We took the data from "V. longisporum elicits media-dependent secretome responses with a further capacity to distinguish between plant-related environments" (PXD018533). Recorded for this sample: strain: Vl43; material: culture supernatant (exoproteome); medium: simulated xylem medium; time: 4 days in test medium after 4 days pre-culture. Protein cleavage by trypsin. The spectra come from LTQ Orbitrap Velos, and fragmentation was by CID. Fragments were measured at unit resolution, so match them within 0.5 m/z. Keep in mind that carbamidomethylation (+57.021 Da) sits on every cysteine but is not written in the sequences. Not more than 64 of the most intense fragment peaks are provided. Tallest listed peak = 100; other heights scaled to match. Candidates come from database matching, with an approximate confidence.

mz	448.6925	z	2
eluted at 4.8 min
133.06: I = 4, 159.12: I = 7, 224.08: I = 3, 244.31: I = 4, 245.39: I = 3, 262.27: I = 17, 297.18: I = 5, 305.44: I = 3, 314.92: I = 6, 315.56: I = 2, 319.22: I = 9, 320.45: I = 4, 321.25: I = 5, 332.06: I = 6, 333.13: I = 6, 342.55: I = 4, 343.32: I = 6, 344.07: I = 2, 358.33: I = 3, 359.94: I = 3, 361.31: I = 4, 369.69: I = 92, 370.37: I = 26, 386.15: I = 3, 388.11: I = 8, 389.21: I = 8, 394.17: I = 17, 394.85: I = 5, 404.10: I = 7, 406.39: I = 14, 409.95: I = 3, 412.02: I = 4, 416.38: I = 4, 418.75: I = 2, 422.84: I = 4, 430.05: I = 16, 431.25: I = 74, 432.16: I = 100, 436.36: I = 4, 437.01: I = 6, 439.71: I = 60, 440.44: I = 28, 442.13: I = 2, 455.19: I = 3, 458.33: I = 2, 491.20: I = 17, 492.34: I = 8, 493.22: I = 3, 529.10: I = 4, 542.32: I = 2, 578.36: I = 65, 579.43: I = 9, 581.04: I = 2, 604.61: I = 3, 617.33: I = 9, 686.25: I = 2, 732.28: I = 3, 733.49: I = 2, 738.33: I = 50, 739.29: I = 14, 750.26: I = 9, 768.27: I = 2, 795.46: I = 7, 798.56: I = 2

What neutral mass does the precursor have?
From (m/z − 1.00728) × 2 we get 895.370 Da.

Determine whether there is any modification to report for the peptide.
Modifications to report: none.

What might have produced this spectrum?
TGCSSAADK
Certainty: 99%

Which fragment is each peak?
* 159.12 = b2
* 262.27 = y2
* 319.22 = b3
* 333.13 = y3
* 369.69 = y7 2+
* 388.11 = b4-H2O
* 406.39 = b4
* 439.71 = parent-H2O 2+
* 491.20 = y5
* 492.34 = y5 M+1
* 578.36 = y6
* 579.43 = y6 M+1
* 617.33 = b7-H2O
* 732.28 = b8-H2O
* 738.33 = y7
* 739.29 = y7 M+1
* 750.26 = b8
* 795.46 = y8

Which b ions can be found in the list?
b2, b3, b4 and b8.